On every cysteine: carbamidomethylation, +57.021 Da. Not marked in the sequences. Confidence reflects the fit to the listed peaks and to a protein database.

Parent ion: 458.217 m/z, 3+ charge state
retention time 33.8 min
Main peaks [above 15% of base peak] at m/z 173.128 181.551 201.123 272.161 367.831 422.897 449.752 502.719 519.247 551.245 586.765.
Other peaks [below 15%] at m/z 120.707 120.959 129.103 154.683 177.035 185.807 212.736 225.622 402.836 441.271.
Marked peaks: y8^2 at 502.719 | y9^2 at 551.245 | y9^3 at 367.831 | y10^2 at 586.765 | b2 at 201.123 | b3 at 272.161 | y1-H2O at 129.103 | y9-CH4SO^2 at 519.247 | a2 at 173.128
Suggested sequence: SLAPGECHQVM[Oxidation]K
Est. probability: 90%
Also possible: nothing close
Molecular formula: C56H93N17O19S2 | Calculated mass: 1371.6275 Da | Backbone bonds with an ion: 3 of 11 | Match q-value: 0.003 | Species: Mus musculus | Precursor neutral mass: 1371.629 Da | Residues whose order the peaks leave open: S1-L2, G5-K12

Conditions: The sample comes from Mus musculus. Immortalized mouse bone-marrow-derived macrophages were stimulated with hexa-acylated Kdo2-lipid A or tetra-acylated lipid IVa extracellularly, by transfection, or by Pam3CSK4 priming followed by transfection (non-canonical inflammasome stimulation), and profiled by label-free proteomics. These runs are a pilot comparing acyloxyacyl hydrolase (AOAH) knockout and wild-type macrophages under double stimulation with Kdo2-lipid A. Experimental condition: strain: immortalized bone-marrow-derived macrophages (iBMDM); material: cells; genotype: wild type; treatment: Pam3CSK4 priming then transfected Kdo2-lipid A (double stimulation); time: 6 h priming then 24 h transfection. Proteins were cut into peptides with trypsin. The instrument in this experiment was LTQ Orbitrap Elite; ions were fragmented by HCD.